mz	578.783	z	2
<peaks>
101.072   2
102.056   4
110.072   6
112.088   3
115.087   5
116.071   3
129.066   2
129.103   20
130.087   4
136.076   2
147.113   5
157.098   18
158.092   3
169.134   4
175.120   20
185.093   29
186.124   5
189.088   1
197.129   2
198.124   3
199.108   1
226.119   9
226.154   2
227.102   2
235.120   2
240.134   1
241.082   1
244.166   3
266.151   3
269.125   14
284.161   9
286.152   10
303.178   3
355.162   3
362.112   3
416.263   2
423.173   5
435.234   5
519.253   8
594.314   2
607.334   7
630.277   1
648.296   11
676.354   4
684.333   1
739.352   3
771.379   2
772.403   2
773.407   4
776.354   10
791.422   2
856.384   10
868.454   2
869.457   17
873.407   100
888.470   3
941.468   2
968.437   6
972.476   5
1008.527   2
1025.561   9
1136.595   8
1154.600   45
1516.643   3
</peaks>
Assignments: 101.07 is imm(Q), 102.06 is imm(E), 112.09 is imm(R-NH3), 157.10 is a2, 158.09 is y1-NH3, 169.13 is PV-CO internal, 175.12 is y1, 185.09 is b2, 197.13 is PV internal, 198.12 is PQ-CO internal, 226.12 is PQ internal, 266.15 is b3-H2O, 284.16 is b3, 286.15 is y2-H2O, 355.16 is PQE internal, 519.25 is y4, 648.30 is y5, 776.35 is y6, 856.38 is y7-NH3, 873.41 is y7, 972.48 is y8
Top candidate: SPVPQESQER
Match confidence: near certain
Modifications: none | Intensity explained: 54% | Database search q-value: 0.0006 | Protein match: Zinc finger protein with KRAB and SCAN domains 8 (ZKSCAN8, Q15776) | Protein positions: 177-186 | Organism: Homo sapiens

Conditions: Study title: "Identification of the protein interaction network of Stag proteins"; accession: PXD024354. This one is from Homo sapiens. Digestion: trypsin. The data come from Q Exactive. Note that fragments of known charge are reported as if singly charged.